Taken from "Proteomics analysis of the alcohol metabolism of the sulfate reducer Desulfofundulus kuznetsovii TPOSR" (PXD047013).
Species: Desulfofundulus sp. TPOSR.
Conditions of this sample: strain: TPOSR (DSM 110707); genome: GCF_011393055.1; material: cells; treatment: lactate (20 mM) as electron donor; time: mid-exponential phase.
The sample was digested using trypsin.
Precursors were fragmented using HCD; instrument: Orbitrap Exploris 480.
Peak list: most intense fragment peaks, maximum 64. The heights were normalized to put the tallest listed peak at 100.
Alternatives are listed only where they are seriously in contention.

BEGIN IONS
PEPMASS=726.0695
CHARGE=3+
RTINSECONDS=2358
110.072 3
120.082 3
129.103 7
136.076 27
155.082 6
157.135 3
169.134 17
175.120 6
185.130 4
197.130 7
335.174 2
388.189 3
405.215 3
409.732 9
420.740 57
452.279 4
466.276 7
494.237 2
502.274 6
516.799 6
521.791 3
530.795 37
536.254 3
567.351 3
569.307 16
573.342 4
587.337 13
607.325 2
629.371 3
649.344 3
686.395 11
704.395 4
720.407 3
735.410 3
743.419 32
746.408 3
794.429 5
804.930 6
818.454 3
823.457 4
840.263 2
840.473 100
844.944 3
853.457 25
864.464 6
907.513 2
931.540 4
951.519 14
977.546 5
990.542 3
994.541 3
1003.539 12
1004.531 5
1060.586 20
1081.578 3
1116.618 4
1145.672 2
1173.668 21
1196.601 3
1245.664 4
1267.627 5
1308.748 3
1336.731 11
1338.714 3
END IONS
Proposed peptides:
- PVGTLVHNLELYPGGGGQLVR 0.99
Mods: none
Formula: C98H158N28O28
Calculated monoisotopic mass: 2175.1800 Da
Share of listed intensity explained: 72%
Cleavages seen: 11 of 20
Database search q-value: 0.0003
Measured neutral mass: 2175.187 Da
Cleavage: one end was not made by the enzyme
Residues the ladder does not order: P1-V2, G3-V6, H7-N8, G16-V20
Fragment assignments: imm H at 110.072, imm Y at 136.076, PG internal at 155.082, a2 at 169.134, y1 at 175.120, b2 at 197.130, b8²⁺ at 409.732, y9²⁺ at 420.740, b9²⁺ at 466.276, HNLE internal at 494.237, y10²⁺ at 502.274, b10-H2O²⁺ at 521.791, b10²⁺ at 530.795, b6 at 567.351, b11²⁺ at 587.337, y6 at 629.371, y7 at 686.395, y8 at 743.419, b8 at 818.454, y9 at 840.473, b9 at 931.540, y19²⁺ at 990.542, y10 at 1003.539, b10 at 1060.586, y11 at 1116.618, a11 at 1145.672, b11 at 1173.668, y12 at 1245.664, b12 at 1336.731